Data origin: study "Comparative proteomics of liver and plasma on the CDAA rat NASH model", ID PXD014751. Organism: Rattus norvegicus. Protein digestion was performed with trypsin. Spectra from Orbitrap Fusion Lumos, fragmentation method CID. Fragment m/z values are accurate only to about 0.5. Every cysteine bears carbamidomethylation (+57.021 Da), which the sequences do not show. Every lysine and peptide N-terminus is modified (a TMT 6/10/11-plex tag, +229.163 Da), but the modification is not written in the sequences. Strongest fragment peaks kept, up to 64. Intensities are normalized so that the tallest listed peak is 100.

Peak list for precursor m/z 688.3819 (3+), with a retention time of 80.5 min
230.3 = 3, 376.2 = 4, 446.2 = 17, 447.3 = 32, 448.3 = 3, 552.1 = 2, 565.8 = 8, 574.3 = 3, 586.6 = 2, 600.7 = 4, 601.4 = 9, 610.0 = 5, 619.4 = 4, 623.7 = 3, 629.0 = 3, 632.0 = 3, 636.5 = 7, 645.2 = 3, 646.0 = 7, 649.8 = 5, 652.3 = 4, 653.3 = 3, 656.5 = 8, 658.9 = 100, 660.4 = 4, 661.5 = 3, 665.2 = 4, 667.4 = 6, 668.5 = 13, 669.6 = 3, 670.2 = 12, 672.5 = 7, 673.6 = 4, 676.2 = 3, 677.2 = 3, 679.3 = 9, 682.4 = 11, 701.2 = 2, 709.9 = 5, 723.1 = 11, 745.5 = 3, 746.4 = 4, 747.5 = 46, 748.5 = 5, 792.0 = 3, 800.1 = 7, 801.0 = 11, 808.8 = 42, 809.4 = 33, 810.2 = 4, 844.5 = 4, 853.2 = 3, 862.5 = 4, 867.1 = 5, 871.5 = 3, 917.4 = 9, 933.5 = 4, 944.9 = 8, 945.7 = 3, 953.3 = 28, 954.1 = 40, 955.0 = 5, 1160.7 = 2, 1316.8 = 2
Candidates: {"TDQAQKADGAGDAK": "very strong"}
PTMs: only the fixed ones
Chemical formula: C78[13C]12H150N21[15N]3O30
Precursor error: -1.2 ppm
Explained intensity: 51%
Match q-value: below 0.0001
Measured neutral mass: 2062.124 Da
Assignments:
376.2  y1
447.3  y2
619.4  y4
747.5  y6
862.5  y7
933.5  y8
646.0  y9++
709.9  y10++
867.1  y13++
446.2  b2
574.3  b3
1316.8  b8
658.9  b8++
723.1  b10++
808.8  b12++
601.4  b7++ or y4-H2O
682.4  precursor-H2O+++
448.3  y2 13C
748.5  y6 13C